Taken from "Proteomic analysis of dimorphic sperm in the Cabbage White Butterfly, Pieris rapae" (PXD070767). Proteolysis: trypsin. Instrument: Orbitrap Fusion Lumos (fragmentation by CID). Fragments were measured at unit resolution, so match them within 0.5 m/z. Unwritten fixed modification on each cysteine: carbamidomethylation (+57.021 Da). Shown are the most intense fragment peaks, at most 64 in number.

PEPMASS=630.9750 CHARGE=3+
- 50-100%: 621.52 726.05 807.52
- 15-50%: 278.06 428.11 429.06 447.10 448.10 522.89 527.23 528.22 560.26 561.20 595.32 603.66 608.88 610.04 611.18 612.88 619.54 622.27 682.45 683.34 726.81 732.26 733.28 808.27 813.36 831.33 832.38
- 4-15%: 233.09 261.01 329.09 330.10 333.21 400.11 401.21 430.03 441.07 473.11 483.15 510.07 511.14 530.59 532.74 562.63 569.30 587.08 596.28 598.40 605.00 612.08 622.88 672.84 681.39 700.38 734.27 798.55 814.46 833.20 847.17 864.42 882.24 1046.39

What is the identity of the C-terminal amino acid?
Lysine (K)

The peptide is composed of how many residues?
Residue count: 17.

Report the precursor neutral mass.
Taking the proton mass 1.00728 off the m/z and then multiplying by 3 gives 1889.903 Da.

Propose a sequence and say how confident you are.
* YNYSFGDVHPGVTIGHK 99%

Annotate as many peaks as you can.
473.11 [y9++], 522.89 [y10++], 608.88 [y12++], 682.45 [y13++], 726.05 [y14++], 807.52 [y15++], 278.06 [b2], 441.07 [b3], 528.22 [b4], 732.26 [b6], 847.17 [b7], 619.54 [b11++], 798.55 [y15-H2O++], 261.01 [b2-NH3], 510.07 [b4-H2O], 511.14 [b4-NH3]

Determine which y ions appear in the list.
y9, y10, y12, y13, y14 and y15.

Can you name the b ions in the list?
b2, b3, b4, b6, b7 and b11.